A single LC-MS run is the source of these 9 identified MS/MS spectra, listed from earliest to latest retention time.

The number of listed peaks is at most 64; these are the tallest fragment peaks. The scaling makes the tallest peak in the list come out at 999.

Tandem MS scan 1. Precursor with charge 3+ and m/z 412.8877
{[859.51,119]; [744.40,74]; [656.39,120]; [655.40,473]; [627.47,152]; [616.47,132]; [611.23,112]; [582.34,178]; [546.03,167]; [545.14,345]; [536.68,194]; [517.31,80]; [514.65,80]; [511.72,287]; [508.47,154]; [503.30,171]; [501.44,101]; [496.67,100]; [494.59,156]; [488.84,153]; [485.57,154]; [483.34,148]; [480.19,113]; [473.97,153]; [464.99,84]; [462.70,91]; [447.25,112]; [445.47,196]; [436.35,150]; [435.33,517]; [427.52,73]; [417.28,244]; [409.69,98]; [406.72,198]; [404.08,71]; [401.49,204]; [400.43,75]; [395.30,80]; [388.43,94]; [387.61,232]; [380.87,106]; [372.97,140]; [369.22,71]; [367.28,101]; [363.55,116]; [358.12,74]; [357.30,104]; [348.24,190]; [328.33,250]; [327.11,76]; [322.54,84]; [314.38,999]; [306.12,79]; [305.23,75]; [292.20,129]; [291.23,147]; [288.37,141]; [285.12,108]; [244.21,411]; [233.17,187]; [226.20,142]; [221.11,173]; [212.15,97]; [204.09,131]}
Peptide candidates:
- FIRTHFSGSGK | 99%
Matched peaks:
{[859.51,119] <unassigned>; [744.40,74] <unassigned>; [656.39,120] <b(5) 13C>; [655.40,473] <b(5)>; [627.47,152] <unassigned>; [616.47,132] <unassigned>; [611.23,112] <unassigned>; [582.34,178] <y(6)>; [546.03,167] <unassigned>; [545.14,345] <y(10)²⁺>; [536.68,194] <unassigned>; [517.31,80] <b(9)²⁺>; [514.65,80] <unassigned>; [511.72,287] <unassigned>; [508.47,154] <unassigned>; [503.30,171] <unassigned>; [501.44,101] <unassigned>; [496.67,100] <unassigned>; [494.59,156] <unassigned>; [488.84,153] <y(9)²⁺>; [485.57,154] <unassigned>; [483.34,148] <unassigned>; [480.19,113] <unassigned>; [473.97,153] <b(8)²⁺>; [464.99,84] <unassigned>; [462.70,91] <unassigned>; [447.25,112] <unassigned>; [445.47,196] <b(7)²⁺>; [436.35,150] <y(5) 13C>; [435.33,517] <y(5)>; [427.52,73] <unassigned>; [417.28,244] <b(3)>; [409.69,98] <unassigned>; [406.72,198] <unassigned>; [404.08,71] <unassigned>; [401.49,204] <unassigned>; [400.43,75] <unassigned>; [395.30,80] <unassigned>; [388.43,94] <unassigned>; [387.61,232] <unassigned>; [380.87,106] <unassigned>; [372.97,140] <unassigned>; [369.22,71] <unassigned>; [367.28,101] <unassigned>; [363.55,116] <unassigned>; [358.12,74] <unassigned>; [357.30,104] <unassigned>; [348.24,190] <y(4)>; [328.33,250] <b(5)²⁺>; [327.11,76] <unassigned>; [322.54,84] <unassigned>; [314.38,999] <unassigned>; [306.12,79] <unassigned>; [305.23,75] <unassigned>; [292.20,129] <unassigned>; [291.23,147] <y(3)>; [288.37,141] <unassigned>; [285.12,108] <unassigned>; [244.21,411] <unassigned>; [233.17,187] <a(2)>; [226.20,142] <unassigned>; [221.11,173] <unassigned>; [212.15,97] <unassigned>; [204.09,131] <y(2)>}

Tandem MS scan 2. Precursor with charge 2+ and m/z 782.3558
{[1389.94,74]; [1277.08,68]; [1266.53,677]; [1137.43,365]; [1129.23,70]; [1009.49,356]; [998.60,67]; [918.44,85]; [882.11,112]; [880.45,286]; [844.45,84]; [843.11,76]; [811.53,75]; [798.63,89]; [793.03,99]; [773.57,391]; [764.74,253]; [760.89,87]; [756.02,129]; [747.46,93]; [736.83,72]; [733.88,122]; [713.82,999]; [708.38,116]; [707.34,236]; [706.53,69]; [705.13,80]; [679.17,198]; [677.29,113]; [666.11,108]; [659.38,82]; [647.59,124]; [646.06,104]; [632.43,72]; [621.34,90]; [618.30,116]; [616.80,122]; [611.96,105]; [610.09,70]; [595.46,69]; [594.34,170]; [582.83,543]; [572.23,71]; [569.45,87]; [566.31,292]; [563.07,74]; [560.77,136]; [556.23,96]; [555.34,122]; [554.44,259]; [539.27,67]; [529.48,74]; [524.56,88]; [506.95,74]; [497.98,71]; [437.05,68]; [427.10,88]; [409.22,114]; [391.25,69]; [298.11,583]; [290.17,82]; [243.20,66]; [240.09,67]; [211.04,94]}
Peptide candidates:
- HC[Carbamidomethyl]EKEANEFMLR | 99%
Matched peaks:
{[1389.94,74] <unassigned>; [1277.08,68] <unassigned>; [1266.53,677] <y(10)>; [1137.43,365] <y(9)>; [1129.23,70] <unassigned>; [1009.49,356] <y(8)>; [998.60,67] <b(8)>; [918.44,85] <unassigned>; [882.11,112] <unassigned>; [880.45,286] <y(7)>; [844.45,84] <unassigned>; [843.11,76] <unassigned>; [811.53,75] <unassigned>; [798.63,89] <unassigned>; [793.03,99] <unassigned>; [773.57,391] <precursor-H2O²⁺>; [764.74,253] <unassigned>; [760.89,87] <unassigned>; [756.02,129] <unassigned>; [747.46,93] <unassigned>; [736.83,72] <unassigned>; [733.88,122] <unassigned>; [713.82,999] <y(11)²⁺>; [708.38,116] <unassigned>; [707.34,236] <unassigned>; [706.53,69] <unassigned>; [705.13,80] <unassigned>; [679.17,198] <unassigned>; [677.29,113] <y(5)-H2O>; [666.11,108] <unassigned>; [659.38,82] <unassigned>; [647.59,124] <unassigned>; [646.06,104] <unassigned>; [632.43,72] <unassigned>; [621.34,90] <unassigned>; [618.30,116] <unassigned>; [616.80,122] <unassigned>; [611.96,105] <unassigned>; [610.09,70] <unassigned>; [595.46,69] <unassigned>; [594.34,170] <unassigned>; [582.83,543] <unassigned>; [572.23,71] <unassigned>; [569.45,87] <y(9)²⁺>; [566.31,292] <y(4)>; [563.07,74] <unassigned>; [560.77,136] <unassigned>; [556.23,96] <unassigned>; [555.34,122] <unassigned>; [554.44,259] <unassigned>; [539.27,67] <unassigned>; [529.48,74] <unassigned>; [524.56,88] <unassigned>; [506.95,74] <unassigned>; [497.98,71] <unassigned>; [437.05,68] <unassigned>; [427.10,88] <b(3)>; [409.22,114] <b(3)-H2O>; [391.25,69] <unassigned>; [298.11,583] <b(2)>; [290.17,82] <unassigned>; [243.20,66] <unassigned>; [240.09,67] <unassigned>; [211.04,94] <unassigned>}

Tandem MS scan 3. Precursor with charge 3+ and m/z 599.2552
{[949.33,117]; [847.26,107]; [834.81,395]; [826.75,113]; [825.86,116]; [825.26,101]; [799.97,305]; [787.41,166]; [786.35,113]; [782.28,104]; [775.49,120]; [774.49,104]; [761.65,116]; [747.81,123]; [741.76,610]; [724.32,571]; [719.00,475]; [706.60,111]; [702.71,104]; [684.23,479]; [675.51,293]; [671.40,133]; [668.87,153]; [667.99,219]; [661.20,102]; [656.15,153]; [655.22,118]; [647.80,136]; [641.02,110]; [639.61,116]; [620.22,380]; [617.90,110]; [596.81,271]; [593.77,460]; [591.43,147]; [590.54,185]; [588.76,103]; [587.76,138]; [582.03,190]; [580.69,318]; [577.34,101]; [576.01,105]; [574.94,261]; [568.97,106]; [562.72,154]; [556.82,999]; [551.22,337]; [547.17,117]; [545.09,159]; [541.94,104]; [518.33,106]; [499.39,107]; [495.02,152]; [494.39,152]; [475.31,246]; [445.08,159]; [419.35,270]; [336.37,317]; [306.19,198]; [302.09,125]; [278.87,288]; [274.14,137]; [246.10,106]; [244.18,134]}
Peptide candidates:
- GAWDKC[Carbamidomethyl]EYDDHIMR | 99%
Matched peaks:
{[949.33,117] <y(7)>; [847.26,107] <b(7)>; [834.81,395] <y(12)²⁺>; [826.75,113] <unassigned>; [825.86,116] <unassigned>; [825.26,101] <unassigned>; [799.97,305] <unassigned>; [787.41,166] <unassigned>; [786.35,113] <y(6)>; [782.28,104] <unassigned>; [775.49,120] <unassigned>; [774.49,104] <unassigned>; [761.65,116] <unassigned>; [747.81,123] <unassigned>; [741.76,610] <y(11)²⁺>; [724.32,571] <unassigned>; [719.00,475] <unassigned>; [706.60,111] <unassigned>; [702.71,104] <unassigned>; [684.23,479] <y(10)²⁺>; [675.51,293] <unassigned>; [671.40,133] <y(5)>; [668.87,153] <unassigned>; [667.99,219] <unassigned>; [661.20,102] <unassigned>; [656.15,153] <unassigned>; [655.22,118] <unassigned>; [647.80,136] <unassigned>; [641.02,110] <unassigned>; [639.61,116] <unassigned>; [620.22,380] <y(9)²⁺>; [617.90,110] <unassigned>; [596.81,271] <unassigned>; [593.77,460] <unassigned>; [591.43,147] <unassigned>; [590.54,185] <unassigned>; [588.76,103] <unassigned>; [587.76,138] <unassigned>; [582.03,190] <unassigned>; [580.69,318] <y(13)³⁺>; [577.34,101] <unassigned>; [576.01,105] <unassigned>; [574.94,261] <unassigned>; [568.97,106] <unassigned>; [562.72,154] <unassigned>; [556.82,999] <y(12)³⁺>; [551.22,337] <unassigned>; [547.17,117] <unassigned>; [545.09,159] <unassigned>; [541.94,104] <unassigned>; [518.33,106] <unassigned>; [499.39,107] <unassigned>; [495.02,152] <unassigned>; [494.39,152] <unassigned>; [475.31,246] <y(7)²⁺>; [445.08,159] <unassigned>; [419.35,270] <y(3)>; [336.37,317] <y(5)²⁺>; [306.19,198] <y(2)>; [302.09,125] <unassigned>; [278.87,288] <unassigned>; [274.14,137] <unassigned>; [246.10,106] <unassigned>; [244.18,134] <unassigned>}

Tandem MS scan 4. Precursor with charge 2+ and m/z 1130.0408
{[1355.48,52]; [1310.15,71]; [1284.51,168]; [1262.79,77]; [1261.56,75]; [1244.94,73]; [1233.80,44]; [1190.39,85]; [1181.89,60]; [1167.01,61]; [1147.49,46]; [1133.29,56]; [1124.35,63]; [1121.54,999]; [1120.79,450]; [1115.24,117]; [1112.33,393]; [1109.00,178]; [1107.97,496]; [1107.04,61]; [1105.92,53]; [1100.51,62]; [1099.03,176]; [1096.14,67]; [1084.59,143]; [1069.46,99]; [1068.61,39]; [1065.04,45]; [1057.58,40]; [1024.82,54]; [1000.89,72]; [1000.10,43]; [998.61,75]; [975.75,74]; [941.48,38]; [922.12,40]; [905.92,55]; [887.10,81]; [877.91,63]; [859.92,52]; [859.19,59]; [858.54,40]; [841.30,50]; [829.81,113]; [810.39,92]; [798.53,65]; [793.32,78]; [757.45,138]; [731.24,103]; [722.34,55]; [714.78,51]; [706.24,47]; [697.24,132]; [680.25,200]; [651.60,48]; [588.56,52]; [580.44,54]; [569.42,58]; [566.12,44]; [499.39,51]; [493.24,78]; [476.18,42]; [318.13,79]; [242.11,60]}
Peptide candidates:
- LQSGTNRFASQAGMIGFGTC[Carbamidomethyl]R | 99%
Matched peaks:
{[1355.48,52] <y(13)>; [1310.15,71] <unassigned>; [1284.51,168] <y(12)>; [1262.79,77] <unassigned>; [1261.56,75] <b(12)>; [1244.94,73] <unassigned>; [1233.80,44] <unassigned>; [1190.39,85] <b(11)>; [1181.89,60] <unassigned>; [1167.01,61] <unassigned>; [1147.49,46] <unassigned>; [1133.29,56] <unassigned>; [1124.35,63] <unassigned>; [1121.54,999] <unassigned>; [1120.79,450] <precursor-H2O²⁺>; [1115.24,117] <unassigned>; [1112.33,393] <unassigned>; [1109.00,178] <unassigned>; [1107.97,496] <unassigned>; [1107.04,61] <unassigned>; [1105.92,53] <unassigned>; [1100.51,62] <unassigned>; [1099.03,176] <unassigned>; [1096.14,67] <unassigned>; [1084.59,143] <unassigned>; [1069.46,99] <y(10)>; [1068.61,39] <unassigned>; [1065.04,45] <unassigned>; [1057.58,40] <unassigned>; [1024.82,54] <unassigned>; [1000.89,72] <unassigned>; [1000.10,43] <unassigned>; [998.61,75] <y(9)>; [975.75,74] <unassigned>; [941.48,38] <y(8)>; [922.12,40] <unassigned>; [905.92,55] <unassigned>; [887.10,81] <y(16)²⁺>; [877.91,63] <unassigned>; [859.92,52] <unassigned>; [859.19,59] <unassigned>; [858.54,40] <unassigned>; [841.30,50] <unassigned>; [829.81,113] <y(15)²⁺>; [810.39,92] <y(7)>; [798.53,65] <unassigned>; [793.32,78] <y(7)-NH3>; [757.45,138] <b(7)>; [731.24,103] <unassigned>; [722.34,55] <unassigned>; [714.78,51] <unassigned>; [706.24,47] <unassigned>; [697.24,132] <y(6)>; [680.25,200] <y(6)-NH3>; [651.60,48] <unassigned>; [588.56,52] <unassigned>; [580.44,54] <unassigned>; [569.42,58] <unassigned>; [566.12,44] <unassigned>; [499.39,51] <unassigned>; [493.24,78] <y(4)>; [476.18,42] <y(4)-NH3>; [318.13,79] <y(2)-NH3>; [242.11,60] <b(2)>}

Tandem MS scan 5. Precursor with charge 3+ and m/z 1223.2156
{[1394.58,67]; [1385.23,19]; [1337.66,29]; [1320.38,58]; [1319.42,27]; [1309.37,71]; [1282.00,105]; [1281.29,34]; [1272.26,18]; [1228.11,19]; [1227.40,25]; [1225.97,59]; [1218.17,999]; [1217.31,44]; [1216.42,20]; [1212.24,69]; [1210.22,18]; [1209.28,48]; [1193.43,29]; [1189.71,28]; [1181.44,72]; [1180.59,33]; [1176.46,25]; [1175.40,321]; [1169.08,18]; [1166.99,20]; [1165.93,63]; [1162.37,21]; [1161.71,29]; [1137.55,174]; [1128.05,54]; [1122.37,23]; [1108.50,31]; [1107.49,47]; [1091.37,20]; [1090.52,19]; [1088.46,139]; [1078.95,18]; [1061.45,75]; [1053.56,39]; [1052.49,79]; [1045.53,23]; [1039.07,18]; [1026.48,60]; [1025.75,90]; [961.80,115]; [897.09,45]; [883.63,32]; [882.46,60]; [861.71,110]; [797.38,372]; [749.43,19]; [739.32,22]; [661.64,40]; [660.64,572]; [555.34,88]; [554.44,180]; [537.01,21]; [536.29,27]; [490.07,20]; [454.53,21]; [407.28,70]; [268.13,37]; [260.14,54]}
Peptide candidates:
- [Gln->pyro-Glu]-QRPREEQAEPDGTDEAEKASNMYGIGC[Carbamidomethyl]EEFLK | 99%
Matched peaks:
{[1394.58,67] <unassigned>; [1385.23,19] <unassigned>; [1337.66,29] <unassigned>; [1320.38,58] <unassigned>; [1319.42,27] <b(11)>; [1309.37,71] <unassigned>; [1282.00,105] <unassigned>; [1281.29,34] <y(23)²⁺>; [1272.26,18] <unassigned>; [1228.11,19] <unassigned>; [1227.40,25] <unassigned>; [1225.97,59] <unassigned>; [1218.17,999] <b(22)-H2O²⁺>; [1217.31,44] <unassigned>; [1216.42,20] <unassigned>; [1212.24,69] <unassigned>; [1210.22,18] <unassigned>; [1209.28,48] <unassigned>; [1193.43,29] <unassigned>; [1189.71,28] <unassigned>; [1181.44,72] <unassigned>; [1180.59,33] <unassigned>; [1176.46,25] <unassigned>; [1175.40,321] <y(21)²⁺>; [1169.08,18] <unassigned>; [1166.99,20] <unassigned>; [1165.93,63] <unassigned>; [1162.37,21] <unassigned>; [1161.71,29] <b(21)²⁺>; [1137.55,174] <y(20)-H2O²⁺>; [1128.05,54] <unassigned>; [1122.37,23] <unassigned>; [1108.50,31] <b(9) 13C>; [1107.49,47] <b(9)>; [1091.37,20] <unassigned>; [1090.52,19] <unassigned>; [1088.46,139] <unassigned>; [1078.95,18] <unassigned>; [1061.45,75] <unassigned>; [1053.56,39] <y(9) 13C>; [1052.49,79] <y(9)>; [1045.53,23] <unassigned>; [1039.07,18] <unassigned>; [1026.48,60] <unassigned>; [1025.75,90] <b(18)²⁺>; [961.80,115] <b(17)²⁺>; [897.09,45] <b(16)²⁺>; [883.63,32] <y(7) 13C>; [882.46,60] <y(7)>; [861.71,110] <b(15)²⁺>; [797.38,372] <unassigned>; [749.43,19] <unassigned>; [739.32,22] <b(13)²⁺>; [661.64,40] <unassigned>; [660.64,572] <b(11)²⁺>; [555.34,88] <unassigned>; [554.44,180] <b(9)²⁺>; [537.01,21] <unassigned>; [536.29,27] <y(4)>; [490.07,20] <unassigned>; [454.53,21] <unassigned>; [407.28,70] <y(3)>; [268.13,37] <b(2)>; [260.14,54] <y(2)>}

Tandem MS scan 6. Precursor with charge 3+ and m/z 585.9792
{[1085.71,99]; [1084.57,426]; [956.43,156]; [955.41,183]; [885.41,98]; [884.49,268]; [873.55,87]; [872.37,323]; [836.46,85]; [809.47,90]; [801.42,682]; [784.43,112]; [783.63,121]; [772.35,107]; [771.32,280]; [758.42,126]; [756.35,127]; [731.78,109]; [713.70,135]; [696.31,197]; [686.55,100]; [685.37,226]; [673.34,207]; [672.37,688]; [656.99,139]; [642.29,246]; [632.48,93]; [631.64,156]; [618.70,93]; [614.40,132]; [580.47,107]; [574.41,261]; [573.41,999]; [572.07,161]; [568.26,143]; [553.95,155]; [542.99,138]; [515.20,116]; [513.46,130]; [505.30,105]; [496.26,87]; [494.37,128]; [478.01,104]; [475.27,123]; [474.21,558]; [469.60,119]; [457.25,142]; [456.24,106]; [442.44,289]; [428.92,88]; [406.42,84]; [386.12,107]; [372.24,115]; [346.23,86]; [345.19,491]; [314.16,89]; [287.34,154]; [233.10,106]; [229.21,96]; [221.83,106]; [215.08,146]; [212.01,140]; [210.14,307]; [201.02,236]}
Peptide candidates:
- AKNAQEELAEVVEGLR | 99%
Matched peaks:
{[1085.71,99] <b(10) 13C>; [1084.57,426] <b(10)>; [956.43,156] <unassigned>; [955.41,183] <b(9)>; [885.41,98] <b(8) 13C>; [884.49,268] <b(8)>; [873.55,87] <y(8) 13C>; [872.37,323] <y(8)>; [836.46,85] <unassigned>; [809.47,90] <unassigned>; [801.42,682] <y(7)>; [784.43,112] <unassigned>; [783.63,121] <unassigned>; [772.35,107] <b(7) 13C>; [771.32,280] <b(7)>; [758.42,126] <unassigned>; [756.35,127] <unassigned>; [731.78,109] <unassigned>; [713.70,135] <unassigned>; [696.31,197] <unassigned>; [686.55,100] <unassigned>; [685.37,226] <unassigned>; [673.34,207] <y(6) 13C>; [672.37,688] <y(6)>; [656.99,139] <unassigned>; [642.29,246] <b(6)>; [632.48,93] <unassigned>; [631.64,156] <unassigned>; [618.70,93] <unassigned>; [614.40,132] <unassigned>; [580.47,107] <unassigned>; [574.41,261] <y(5) 13C>; [573.41,999] <y(5)>; [572.07,161] <unassigned>; [568.26,143] <unassigned>; [553.95,155] <unassigned>; [542.99,138] <b(10)²⁺>; [515.20,116] <unassigned>; [513.46,130] <unassigned>; [505.30,105] <unassigned>; [496.26,87] <b(5)-NH3>; [494.37,128] <unassigned>; [478.01,104] <unassigned>; [475.27,123] <y(4) 13C>; [474.21,558] <y(4)>; [469.60,119] <unassigned>; [457.25,142] <y(4)-NH3>; [456.24,106] <y(4)-H2O>; [442.44,289] <unassigned>; [428.92,88] <unassigned>; [406.42,84] <unassigned>; [386.12,107] <b(7)²⁺>; [372.24,115] <unassigned>; [346.23,86] <unassigned>; [345.19,491] <y(3)>; [314.16,89] <b(3)>; [287.34,154] <y(5)²⁺>; [233.10,106] <unassigned>; [229.21,96] <unassigned>; [221.83,106] <unassigned>; [215.08,146] <unassigned>; [212.01,140] <unassigned>; [210.14,307] <unassigned>; [201.02,236] <unassigned>}

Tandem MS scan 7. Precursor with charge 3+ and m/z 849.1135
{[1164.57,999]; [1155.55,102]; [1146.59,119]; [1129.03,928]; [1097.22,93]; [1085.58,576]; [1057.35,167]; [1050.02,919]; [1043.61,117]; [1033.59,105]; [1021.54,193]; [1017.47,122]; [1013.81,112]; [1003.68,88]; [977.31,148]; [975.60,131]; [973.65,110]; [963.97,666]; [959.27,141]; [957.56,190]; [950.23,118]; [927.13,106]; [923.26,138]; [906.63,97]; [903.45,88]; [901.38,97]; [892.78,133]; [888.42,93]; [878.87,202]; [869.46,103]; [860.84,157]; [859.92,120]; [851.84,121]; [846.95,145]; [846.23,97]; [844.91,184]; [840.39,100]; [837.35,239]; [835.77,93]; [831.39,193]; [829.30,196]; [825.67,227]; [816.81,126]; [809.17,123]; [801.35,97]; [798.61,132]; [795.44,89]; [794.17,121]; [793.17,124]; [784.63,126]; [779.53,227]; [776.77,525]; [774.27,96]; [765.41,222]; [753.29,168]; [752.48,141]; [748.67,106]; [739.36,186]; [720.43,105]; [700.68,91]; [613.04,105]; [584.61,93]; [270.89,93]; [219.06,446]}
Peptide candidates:
- AFASAGDGLVELRKIEAAEEIAER | 90%
Matched peaks:
{[1164.57,999] <y(22)²⁺>; [1155.55,102] <unassigned>; [1146.59,119] <unassigned>; [1129.03,928] <y(21)²⁺>; [1097.22,93] <unassigned>; [1085.58,576] <unassigned>; [1057.35,167] <unassigned>; [1050.02,919] <y(19)²⁺>; [1043.61,117] <unassigned>; [1033.59,105] <unassigned>; [1021.54,193] <unassigned>; [1017.47,122] <y(9)>; [1013.81,112] <unassigned>; [1003.68,88] <unassigned>; [977.31,148] <unassigned>; [975.60,131] <unassigned>; [973.65,110] <unassigned>; [963.97,666] <y(17)²⁺>; [959.27,141] <unassigned>; [957.56,190] <unassigned>; [950.23,118] <unassigned>; [927.13,106] <unassigned>; [923.26,138] <unassigned>; [906.63,97] <unassigned>; [903.45,88] <unassigned>; [901.38,97] <unassigned>; [892.78,133] <unassigned>; [888.42,93] <y(8)>; [878.87,202] <y(15)²⁺>; [869.46,103] <unassigned>; [860.84,157] <unassigned>; [859.92,120] <unassigned>; [851.84,121] <unassigned>; [846.95,145] <unassigned>; [846.23,97] <unassigned>; [844.91,184] <unassigned>; [840.39,100] <unassigned>; [837.35,239] <unassigned>; [835.77,93] <unassigned>; [831.39,193] <unassigned>; [829.30,196] <y(14)²⁺ or b(16)²⁺>; [825.67,227] <y(23)³⁺>; [816.81,126] <unassigned>; [809.17,123] <unassigned>; [801.35,97] <unassigned>; [798.61,132] <unassigned>; [795.44,89] <unassigned>; [794.17,121] <unassigned>; [793.17,124] <unassigned>; [784.63,126] <unassigned>; [779.53,227] <unassigned>; [776.77,525] <y(22)³⁺>; [774.27,96] <unassigned>; [765.41,222] <unassigned>; [753.29,168] <unassigned>; [752.48,141] <unassigned>; [748.67,106] <unassigned>; [739.36,186] <unassigned>; [720.43,105] <unassigned>; [700.68,91] <unassigned>; [613.04,105] <unassigned>; [584.61,93] <unassigned>; [270.89,93] <unassigned>; [219.06,446] <b(2)>}

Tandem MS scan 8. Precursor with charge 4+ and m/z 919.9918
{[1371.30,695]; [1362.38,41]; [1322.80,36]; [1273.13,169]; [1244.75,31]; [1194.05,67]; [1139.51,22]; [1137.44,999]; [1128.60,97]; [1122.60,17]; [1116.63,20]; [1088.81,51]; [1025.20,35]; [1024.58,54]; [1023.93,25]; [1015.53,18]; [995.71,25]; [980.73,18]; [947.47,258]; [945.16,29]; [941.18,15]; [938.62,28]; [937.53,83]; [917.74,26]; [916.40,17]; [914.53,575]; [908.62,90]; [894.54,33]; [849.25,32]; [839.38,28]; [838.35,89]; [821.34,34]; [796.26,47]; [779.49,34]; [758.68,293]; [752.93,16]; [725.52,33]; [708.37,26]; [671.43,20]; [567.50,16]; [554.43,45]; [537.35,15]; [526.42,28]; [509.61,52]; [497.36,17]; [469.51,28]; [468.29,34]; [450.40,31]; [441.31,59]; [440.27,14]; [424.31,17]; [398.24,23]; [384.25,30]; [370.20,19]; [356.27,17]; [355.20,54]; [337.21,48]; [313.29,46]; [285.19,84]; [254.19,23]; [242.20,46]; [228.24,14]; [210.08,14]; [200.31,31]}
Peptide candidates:
- AQIQIGNIVPVGTLPEGTTIC[Carbamidomethyl]NVENKSGDRGVIAR | 90%
Matched peaks:
{[1371.30,695] <unassigned>; [1362.38,41] <unassigned>; [1322.80,36] <unassigned>; [1273.13,169] <y(24)²⁺>; [1244.75,31] <unassigned>; [1194.05,67] <unassigned>; [1139.51,22] <unassigned>; [1137.44,999] <y(21)²⁺>; [1128.60,97] <unassigned>; [1122.60,17] <unassigned>; [1116.63,20] <unassigned>; [1088.81,51] <y(20)²⁺>; [1025.20,35] <unassigned>; [1024.58,54] <unassigned>; [1023.93,25] <unassigned>; [1015.53,18] <unassigned>; [995.71,25] <y(18)²⁺>; [980.73,18] <unassigned>; [947.47,258] <y(27)³⁺>; [945.16,29] <y(17)²⁺>; [941.18,15] <unassigned>; [938.62,28] <b(9) 13C>; [937.53,83] <b(9)>; [917.74,26] <unassigned>; [916.40,17] <unassigned>; [914.53,575] <y(26)³⁺>; [908.62,90] <y(26)-H2O³⁺ or y(26)-NH3³⁺>; [894.54,33] <y(16)²⁺>; [849.25,32] <unassigned>; [839.38,28] <unassigned>; [838.35,89] <b(8) or y(15)²⁺>; [821.34,34] <unassigned>; [796.26,47] <unassigned>; [779.49,34] <unassigned>; [758.68,293] <y(21)³⁺>; [752.93,16] <unassigned>; [725.52,33] <b(7)>; [708.37,26] <b(7)-NH3>; [671.43,20] <y(6)>; [567.50,16] <unassigned>; [554.43,45] <b(5)>; [537.35,15] <unassigned>; [526.42,28] <a(5)>; [509.61,52] <unassigned>; [497.36,17] <unassigned>; [469.51,28] <unassigned>; [468.29,34] <unassigned>; [450.40,31] <unassigned>; [441.31,59] <unassigned>; [440.27,14] <unassigned>; [424.31,17] <unassigned>; [398.24,23] <unassigned>; [384.25,30] <unassigned>; [370.20,19] <unassigned>; [356.27,17] <unassigned>; [355.20,54] <unassigned>; [337.21,48] <unassigned>; [313.29,46] <b(3)>; [285.19,84] <a(3)>; [254.19,23] <unassigned>; [242.20,46] <unassigned>; [228.24,14] <unassigned>; [210.08,14] <unassigned>; [200.31,31] <b(2)>}

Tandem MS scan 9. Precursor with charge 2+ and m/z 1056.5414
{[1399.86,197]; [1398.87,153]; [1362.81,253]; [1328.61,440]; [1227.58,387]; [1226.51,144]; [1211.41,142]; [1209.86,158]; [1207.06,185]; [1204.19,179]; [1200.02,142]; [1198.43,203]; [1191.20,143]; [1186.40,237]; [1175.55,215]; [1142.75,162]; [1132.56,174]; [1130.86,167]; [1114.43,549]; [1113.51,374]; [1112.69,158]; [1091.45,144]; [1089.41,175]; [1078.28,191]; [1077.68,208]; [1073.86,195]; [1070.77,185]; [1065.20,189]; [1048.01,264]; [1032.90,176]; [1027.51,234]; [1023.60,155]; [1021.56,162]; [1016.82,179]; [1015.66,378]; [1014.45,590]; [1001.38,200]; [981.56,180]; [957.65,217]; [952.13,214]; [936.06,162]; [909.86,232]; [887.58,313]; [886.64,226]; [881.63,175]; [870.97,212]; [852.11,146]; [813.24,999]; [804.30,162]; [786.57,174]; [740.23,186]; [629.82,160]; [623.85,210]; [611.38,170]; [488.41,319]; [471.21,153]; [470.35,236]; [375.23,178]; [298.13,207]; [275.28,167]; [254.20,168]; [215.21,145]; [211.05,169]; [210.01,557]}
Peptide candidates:
- LTGTDPEATIVGAFAMFDKK | 90%
Matched peaks:
{[1399.86,197] <unassigned>; [1398.87,153] <y(13)>; [1362.81,253] <unassigned>; [1328.61,440] <unassigned>; [1227.58,387] <unassigned>; [1226.51,144] <unassigned>; [1211.41,142] <unassigned>; [1209.86,158] <unassigned>; [1207.06,185] <unassigned>; [1204.19,179] <unassigned>; [1200.02,142] <unassigned>; [1198.43,203] <unassigned>; [1191.20,143] <unassigned>; [1186.40,237] <unassigned>; [1175.55,215] <unassigned>; [1142.75,162] <unassigned>; [1132.56,174] <unassigned>; [1130.86,167] <unassigned>; [1114.43,549] <unassigned>; [1113.51,374] <y(10)>; [1112.69,158] <unassigned>; [1091.45,144] <unassigned>; [1089.41,175] <unassigned>; [1078.28,191] <unassigned>; [1077.68,208] <unassigned>; [1073.86,195] <unassigned>; [1070.77,185] <unassigned>; [1065.20,189] <unassigned>; [1048.01,264] <precursor-H2O²⁺>; [1032.90,176] <unassigned>; [1027.51,234] <unassigned>; [1023.60,155] <unassigned>; [1021.56,162] <unassigned>; [1016.82,179] <unassigned>; [1015.66,378] <unassigned>; [1014.45,590] <y(9)>; [1001.38,200] <unassigned>; [981.56,180] <b(10)-H2O>; [957.65,217] <y(8)>; [952.13,214] <unassigned>; [936.06,162] <unassigned>; [909.86,232] <unassigned>; [887.58,313] <unassigned>; [886.64,226] <y(7) or b(9)>; [881.63,175] <unassigned>; [870.97,212] <unassigned>; [852.11,146] <unassigned>; [813.24,999] <y(15)²⁺>; [804.30,162] <unassigned>; [786.57,174] <unassigned>; [740.23,186] <unassigned>; [629.82,160] <unassigned>; [623.85,210] <unassigned>; [611.38,170] <unassigned>; [488.41,319] <b(5)>; [471.21,153] <unassigned>; [470.35,236] <b(5)-H2O>; [375.23,178] <unassigned>; [298.13,207] <unassigned>; [275.28,167] <y(2)>; [254.20,168] <b(3)-H2O>; [215.21,145] <b(2)>; [211.05,169] <unassigned>; [210.01,557] <unassigned>}

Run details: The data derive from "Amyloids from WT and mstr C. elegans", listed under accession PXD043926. The sample was prepared from Caenorhabditis elegans. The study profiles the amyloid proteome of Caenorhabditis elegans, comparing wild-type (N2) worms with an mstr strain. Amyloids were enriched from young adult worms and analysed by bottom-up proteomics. Young adult worms homogenized in NP-40 lysis buffer, Benzonase-treated; insoluble pellet washed, amyloids recovered in water washes and salted out with 200 mM NaCl; trypsin and chymotrypsin digestion; Orbitrap Fusion Lumos LC-MS/MS. Sample conditions: strain: N2; genotype: wild type; material: whole worms; time: young adult; extract: amyloid enrichment (water-recovered, NaCl-precipitated insoluble fraction). The digestion used trypsin. The spectra come from Orbitrap Fusion Lumos, and fragmentation was by HCD. Fragment m/z values are accurate only to about 0.5.